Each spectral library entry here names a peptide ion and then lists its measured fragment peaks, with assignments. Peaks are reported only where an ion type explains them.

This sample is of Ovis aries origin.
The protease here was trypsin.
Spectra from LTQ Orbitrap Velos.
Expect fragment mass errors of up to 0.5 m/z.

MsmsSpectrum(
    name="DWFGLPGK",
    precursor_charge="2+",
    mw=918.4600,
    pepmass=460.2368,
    MZ=[187.2, 274.1, 283.2, 284.1, 301.2, 302.1, 414.4, 415.3, 471.3, 472.4, 506.3, 618.4, 619.4, 620.4],
    int=[4, 24, 3, 26, 34, 57, 6, 1, 38, 1, 5, 100, 19, 1],
    annotation=["y2-NH3+", "a2+", "y3-H2O+", "b2-H2O+", "y3+", "b2+", "y4+", "y4+ M+1", "y5+", "y5+ M+1", "b4+", "y6+", "b5+", "b5+ M+1"]
)
Certainty: 0.99